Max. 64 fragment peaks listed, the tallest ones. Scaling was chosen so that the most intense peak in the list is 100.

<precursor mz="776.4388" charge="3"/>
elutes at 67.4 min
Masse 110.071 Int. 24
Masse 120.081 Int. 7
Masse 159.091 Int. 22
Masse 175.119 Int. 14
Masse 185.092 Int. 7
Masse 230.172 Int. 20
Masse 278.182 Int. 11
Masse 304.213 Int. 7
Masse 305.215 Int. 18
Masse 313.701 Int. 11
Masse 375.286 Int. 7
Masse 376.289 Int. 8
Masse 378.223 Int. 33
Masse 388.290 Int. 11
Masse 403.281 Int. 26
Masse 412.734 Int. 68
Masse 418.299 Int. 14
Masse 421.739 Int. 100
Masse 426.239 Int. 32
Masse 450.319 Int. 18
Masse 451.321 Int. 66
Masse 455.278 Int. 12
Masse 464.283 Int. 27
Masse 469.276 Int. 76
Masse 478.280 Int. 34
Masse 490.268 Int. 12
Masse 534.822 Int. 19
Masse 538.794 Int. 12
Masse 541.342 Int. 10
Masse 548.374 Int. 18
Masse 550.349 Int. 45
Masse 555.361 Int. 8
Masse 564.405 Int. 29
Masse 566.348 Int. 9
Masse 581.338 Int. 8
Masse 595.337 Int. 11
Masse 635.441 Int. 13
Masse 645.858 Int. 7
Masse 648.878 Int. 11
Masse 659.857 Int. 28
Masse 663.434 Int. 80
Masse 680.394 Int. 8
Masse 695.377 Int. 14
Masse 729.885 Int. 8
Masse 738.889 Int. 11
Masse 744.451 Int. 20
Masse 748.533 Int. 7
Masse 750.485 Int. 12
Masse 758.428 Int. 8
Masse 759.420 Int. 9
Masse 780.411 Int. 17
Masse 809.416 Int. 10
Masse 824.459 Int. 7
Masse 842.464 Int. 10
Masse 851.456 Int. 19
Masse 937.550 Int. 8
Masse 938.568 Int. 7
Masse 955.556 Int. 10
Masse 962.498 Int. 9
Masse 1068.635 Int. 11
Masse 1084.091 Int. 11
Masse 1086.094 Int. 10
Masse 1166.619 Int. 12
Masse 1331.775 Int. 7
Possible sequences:
  [TMTpro]-QRFDQPLEASTWLK[TMTpro] (very high, 99%)
Modified residues: a TMTpro tag on the N-terminus and a TMTpro tag on K14
Formula: C94[13C]14H169N23[15N]4O29
Monoisotopic mass: 2326.2931 Da
Mass error: +0.6 ppm
Matched intensity: 25%
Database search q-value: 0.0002
Protein: Small ribosomal subunit protein mS29 (DAP3, P51398)
Position in protein: 176-189
Organism: Homo sapiens
Residues the ladder does not order: Q1-D4
Annotation: {"Imm-F": 120.081, "Imm-W": 159.091, "cleaved tag": 305.215, "b4++": 426.239, "y1": 451.321, "b5++": 490.268, "b6++": 538.794, "y2": 564.405, "b7++": 595.337, "b8++": 659.857, "b9++": 695.377, "b10-H2O++": 729.885, "b10++": 738.889, "y3": 750.485, "b11-H2O++": 780.411, "y5": 938.568, "b5-NH3": 962.498}

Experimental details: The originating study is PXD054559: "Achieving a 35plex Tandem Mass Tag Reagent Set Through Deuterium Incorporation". Sample from Homo sapiens. Sample details: material: cells. Digested with trypsin. The technique used to fragment the peptides was HCD.